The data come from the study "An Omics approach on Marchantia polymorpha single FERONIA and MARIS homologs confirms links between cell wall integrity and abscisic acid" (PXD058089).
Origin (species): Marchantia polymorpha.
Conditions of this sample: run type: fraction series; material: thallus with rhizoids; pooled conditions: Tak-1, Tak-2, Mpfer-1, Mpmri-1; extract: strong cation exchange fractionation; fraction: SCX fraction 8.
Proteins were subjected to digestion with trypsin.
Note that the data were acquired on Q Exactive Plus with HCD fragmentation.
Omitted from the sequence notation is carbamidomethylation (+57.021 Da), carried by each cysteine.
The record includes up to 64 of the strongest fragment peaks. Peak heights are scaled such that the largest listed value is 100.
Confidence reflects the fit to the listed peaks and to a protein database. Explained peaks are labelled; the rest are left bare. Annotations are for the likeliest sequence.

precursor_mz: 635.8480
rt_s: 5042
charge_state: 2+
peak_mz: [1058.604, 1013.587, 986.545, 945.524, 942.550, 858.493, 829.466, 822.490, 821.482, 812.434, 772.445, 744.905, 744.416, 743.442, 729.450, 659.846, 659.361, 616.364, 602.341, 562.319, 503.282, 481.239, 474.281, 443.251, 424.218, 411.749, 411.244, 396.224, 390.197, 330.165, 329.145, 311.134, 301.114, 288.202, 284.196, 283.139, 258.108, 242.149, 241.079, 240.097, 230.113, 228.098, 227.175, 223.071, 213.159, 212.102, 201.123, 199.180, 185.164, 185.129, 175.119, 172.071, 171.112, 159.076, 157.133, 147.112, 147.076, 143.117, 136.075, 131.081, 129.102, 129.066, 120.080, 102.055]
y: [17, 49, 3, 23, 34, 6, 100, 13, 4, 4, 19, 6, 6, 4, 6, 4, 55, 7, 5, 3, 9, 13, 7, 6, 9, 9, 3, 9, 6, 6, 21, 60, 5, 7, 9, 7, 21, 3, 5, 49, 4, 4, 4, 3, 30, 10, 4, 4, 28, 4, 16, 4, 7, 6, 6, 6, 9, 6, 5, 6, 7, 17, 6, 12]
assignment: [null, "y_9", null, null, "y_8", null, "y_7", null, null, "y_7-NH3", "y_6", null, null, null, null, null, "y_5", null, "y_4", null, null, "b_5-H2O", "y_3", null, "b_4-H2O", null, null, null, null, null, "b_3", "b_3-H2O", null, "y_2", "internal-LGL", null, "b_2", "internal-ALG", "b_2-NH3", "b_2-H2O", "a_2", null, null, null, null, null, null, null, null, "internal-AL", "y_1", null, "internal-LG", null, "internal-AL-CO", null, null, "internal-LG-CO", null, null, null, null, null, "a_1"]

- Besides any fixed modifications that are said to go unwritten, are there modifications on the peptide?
  Negative.

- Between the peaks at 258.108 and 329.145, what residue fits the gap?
  The separation is 71.037, consistent with alanine (A) at residue mass 71.037.

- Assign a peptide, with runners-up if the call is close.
  EQALGLGQWLR
Assignment confidence: 0.99

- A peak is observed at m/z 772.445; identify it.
  Identity of m/z 772.445: y_6 - the last 6 residues (LGQWLR), charge 1+.

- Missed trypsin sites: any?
  None present.

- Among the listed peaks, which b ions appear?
  b2 and b3.